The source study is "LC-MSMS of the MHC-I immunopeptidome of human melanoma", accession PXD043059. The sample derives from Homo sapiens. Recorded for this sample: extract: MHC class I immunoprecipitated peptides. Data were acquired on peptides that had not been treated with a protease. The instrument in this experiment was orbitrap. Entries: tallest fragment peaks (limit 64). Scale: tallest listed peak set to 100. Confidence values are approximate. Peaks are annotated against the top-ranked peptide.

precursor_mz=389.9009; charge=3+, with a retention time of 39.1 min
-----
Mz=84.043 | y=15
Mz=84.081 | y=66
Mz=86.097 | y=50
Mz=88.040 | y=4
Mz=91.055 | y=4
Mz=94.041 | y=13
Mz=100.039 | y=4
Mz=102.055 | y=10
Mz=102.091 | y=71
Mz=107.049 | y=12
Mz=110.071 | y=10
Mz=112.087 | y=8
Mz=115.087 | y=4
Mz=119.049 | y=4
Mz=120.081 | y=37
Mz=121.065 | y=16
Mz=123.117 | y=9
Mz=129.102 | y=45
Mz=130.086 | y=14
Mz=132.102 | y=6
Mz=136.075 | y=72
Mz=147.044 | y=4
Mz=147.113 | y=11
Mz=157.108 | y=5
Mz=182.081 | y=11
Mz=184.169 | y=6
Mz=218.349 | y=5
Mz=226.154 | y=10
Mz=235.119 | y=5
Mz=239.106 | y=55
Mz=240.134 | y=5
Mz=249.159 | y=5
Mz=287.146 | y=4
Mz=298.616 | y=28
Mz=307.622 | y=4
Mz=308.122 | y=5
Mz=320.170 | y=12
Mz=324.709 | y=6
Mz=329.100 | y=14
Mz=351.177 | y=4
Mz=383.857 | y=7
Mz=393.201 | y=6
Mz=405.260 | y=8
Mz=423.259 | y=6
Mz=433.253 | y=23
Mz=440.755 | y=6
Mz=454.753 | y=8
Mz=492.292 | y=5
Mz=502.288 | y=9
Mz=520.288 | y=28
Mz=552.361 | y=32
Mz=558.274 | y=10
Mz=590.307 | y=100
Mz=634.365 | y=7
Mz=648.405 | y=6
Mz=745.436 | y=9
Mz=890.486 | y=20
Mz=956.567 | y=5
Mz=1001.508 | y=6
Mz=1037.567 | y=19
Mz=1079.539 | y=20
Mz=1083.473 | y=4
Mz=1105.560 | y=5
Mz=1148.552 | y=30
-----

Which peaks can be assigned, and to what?
84.081 [immonium K-NH3]; 86.097 [immonium L/I]; 112.087 [immonium R-NH3]; 129.102 [y1-H2O]; 130.086 [y1-NH3]; 136.075 [immonium Y]; 147.113 [y1]; 320.170 [b2]; 324.709 [y5++]; 405.260 [a3]; 423.259 [y3]; 433.253 [b3]; 454.753 [b7++]; 492.292 [a4]; 502.288 [b8-H2O++]; 520.288 [b4]; 648.405 [y5]; 745.436 [b6]; 890.486 [b7-H2O]

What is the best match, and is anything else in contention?
#1 RYLSPKYIK | 99%

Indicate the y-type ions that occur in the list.
y1, y3 and y5.

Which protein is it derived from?
Eukaryotic initiation factor 4A-I (EIF4A1, P60842), residues 169 to 177.

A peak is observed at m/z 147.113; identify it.
The peak at m/z 147.113 is y1: the last residue (K), charge 1+.